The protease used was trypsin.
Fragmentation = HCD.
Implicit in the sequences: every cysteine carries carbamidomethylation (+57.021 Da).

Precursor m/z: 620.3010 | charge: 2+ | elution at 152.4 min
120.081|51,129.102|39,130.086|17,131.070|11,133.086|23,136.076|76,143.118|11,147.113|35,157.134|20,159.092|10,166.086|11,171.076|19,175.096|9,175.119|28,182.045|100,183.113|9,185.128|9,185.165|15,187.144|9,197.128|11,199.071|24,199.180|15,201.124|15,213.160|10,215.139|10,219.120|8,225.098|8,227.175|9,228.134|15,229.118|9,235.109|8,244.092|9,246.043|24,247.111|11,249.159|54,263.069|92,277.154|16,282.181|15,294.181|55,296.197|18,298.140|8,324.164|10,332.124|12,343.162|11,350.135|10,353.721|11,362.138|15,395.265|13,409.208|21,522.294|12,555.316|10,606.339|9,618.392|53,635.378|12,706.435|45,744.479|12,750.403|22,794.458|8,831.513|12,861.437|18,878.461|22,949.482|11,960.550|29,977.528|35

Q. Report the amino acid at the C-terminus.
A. That is lysine (K).

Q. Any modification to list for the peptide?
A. Reportable modification: yes; oxidation on M2.

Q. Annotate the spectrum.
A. 147.113 [y1], 294.181 [y2], 409.208 [y3], 522.294 [y4], 635.378 [y5], 750.403 [y6], 878.461 [y7], 977.528 [y8], 263.069 [b2], 362.138 [b3], 129.102 [y1-18], 130.086 [y1-17], 277.154 [y2-17], 861.437 [y7-17], 199.071 [b2-64], 298.140 [b3-64], 343.162 [internal VQD], 120.081 [immonium F]

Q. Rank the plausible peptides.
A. DM[+15.9949]VQDLLDFK
Match confidence: 0.99
Lower-ranked matches: nothing close

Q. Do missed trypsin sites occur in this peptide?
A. No, none.

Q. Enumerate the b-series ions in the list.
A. b2 and b3.

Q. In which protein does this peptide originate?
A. Cullin-4A (CUL4A, Q13619), residues 360 to 369.

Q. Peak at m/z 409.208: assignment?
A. The peak at m/z 409.208 is the ion y3, which here means the last 3 residues (DFK), charge 1+.